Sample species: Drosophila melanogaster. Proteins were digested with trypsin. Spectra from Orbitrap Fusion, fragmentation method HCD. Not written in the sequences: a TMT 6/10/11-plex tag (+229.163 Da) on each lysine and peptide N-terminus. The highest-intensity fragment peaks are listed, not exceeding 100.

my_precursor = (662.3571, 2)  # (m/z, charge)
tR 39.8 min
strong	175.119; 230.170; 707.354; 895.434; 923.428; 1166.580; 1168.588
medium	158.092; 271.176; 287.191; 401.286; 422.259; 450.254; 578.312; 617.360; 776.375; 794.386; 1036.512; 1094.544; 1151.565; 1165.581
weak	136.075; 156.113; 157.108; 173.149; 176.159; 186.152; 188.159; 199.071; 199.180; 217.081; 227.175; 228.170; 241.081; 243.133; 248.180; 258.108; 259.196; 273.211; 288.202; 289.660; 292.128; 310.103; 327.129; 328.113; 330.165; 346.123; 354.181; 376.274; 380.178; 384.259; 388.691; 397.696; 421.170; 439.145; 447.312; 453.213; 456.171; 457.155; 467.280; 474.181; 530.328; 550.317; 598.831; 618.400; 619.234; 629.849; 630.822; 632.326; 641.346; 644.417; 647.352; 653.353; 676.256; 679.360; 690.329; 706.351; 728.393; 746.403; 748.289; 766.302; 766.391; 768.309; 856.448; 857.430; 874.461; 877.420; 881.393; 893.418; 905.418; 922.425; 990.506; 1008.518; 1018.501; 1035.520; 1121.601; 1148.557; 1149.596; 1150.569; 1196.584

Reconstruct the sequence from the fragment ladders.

Precursor (2+) at m/z 662.3571: neutral mass 1322.700 Da.

y-ion series, C-terminus onward, starting at 19.018 (water plus a proton):
y1 175.119: +156.101 = R
y2 288.202: +113.083 = L/I
y3 401.286: +113.084 = L/I
y4 530.328: +129.042 = E
y5 617.360: +87.032 = S
y6 746.403: +129.043 = E
y7 874.461: +128.058 = Q
The whole peptide (MH+) lies 449.25 above the last y ion, matching possibly G + Y, after taking off the terminal +229.16

Take a proton (1.007) as the start and read the b series from the N-terminus:
b1 287.191: +286.184 = G with the terminal +229.16
b2 450.254: +163.063 = Y
b3 578.312: +128.058 = Q
b4 707.354: +129.042 = E
b5 794.386: +87.032 = S
b6 923.428: +129.042 = E
b7 1036.512: +113.084 = L/I
b8 1149.596: +113.084 = L/I
The whole peptide (MH+ - H2O) lies 156.10 above the last b ion, matching R

Record: peptide GYQESEILR, matched; mass 1322.703 Da, calculated. The ladders do not distinguish L from I.

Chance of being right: 0.99
What each peak is:
immonium Y	136.075
y1-H2O	157.108
y1-NH3	158.092
y1	175.119
int(ES-H2O)	199.071
int(IL-CO)	199.180
int(ES)	217.081
int(IL)	227.175
cleaved tag	230.170
int(EI)	243.133
int(QE)	258.108
a1	259.196
y2-NH3	271.176
b1	287.191
y2	288.202
int(YQ)	292.128
int(ESE-H2O)	328.113
int(SEI)	330.165
int(ESE)	346.123
y3-NH3	384.259
y3	401.286
int(YQE)	421.170
a2	422.259
b2	450.254
int(QESE)	474.181
y4	530.328
a3	550.317
b3	578.312
y5	617.360
prec-H2O²⁺	653.353
a4	679.360
b4-NH3	690.329
b4	707.354
y6-H2O	728.393
y6	746.403
a5	766.391
b5-H2O	776.375
b5	794.386
y7-H2O	856.448
y7-NH3	857.430
y7	874.461
a6	895.434
b6-H2O	905.418
b6	923.428
a7	1008.518
b7-H2O	1018.501
b7	1036.512
a8	1121.601
b8	1149.596